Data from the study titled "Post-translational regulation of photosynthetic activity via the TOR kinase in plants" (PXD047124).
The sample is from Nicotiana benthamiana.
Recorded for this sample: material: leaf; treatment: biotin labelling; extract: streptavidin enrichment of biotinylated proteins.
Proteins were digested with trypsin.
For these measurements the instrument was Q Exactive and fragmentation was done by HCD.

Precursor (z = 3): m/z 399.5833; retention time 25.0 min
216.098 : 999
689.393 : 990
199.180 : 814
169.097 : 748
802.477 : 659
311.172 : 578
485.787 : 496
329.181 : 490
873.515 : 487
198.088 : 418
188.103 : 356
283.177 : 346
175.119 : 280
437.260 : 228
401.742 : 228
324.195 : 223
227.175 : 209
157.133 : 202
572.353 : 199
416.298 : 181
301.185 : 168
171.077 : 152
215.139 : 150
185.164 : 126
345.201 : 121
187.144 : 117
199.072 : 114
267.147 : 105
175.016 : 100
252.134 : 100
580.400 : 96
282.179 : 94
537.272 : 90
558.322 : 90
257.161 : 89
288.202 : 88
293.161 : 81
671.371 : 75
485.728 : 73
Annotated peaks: 175.119 y1, 288.202 y2, 416.298 y3, 689.393 y6, 345.201 y6^2, 802.477 y7, 401.742 y7^2, 873.515 y8, 437.260 y8^2, 485.787 y9^2, 324.195 y9^3, 227.175 b2, 257.161 y4-H2O^2, 199.180 a2, 169.097 int PA, 282.179 int LPA
First choice: LLPAIGTDKIR - very strong
Chemical formula: C54H97N15O15 | Theoretical neutral mass: 1195.7289 Da | Error: -0.7 ppm | Cleavages seen: 7 of 10 | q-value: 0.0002 | Order not shown by the fragments: G6-D8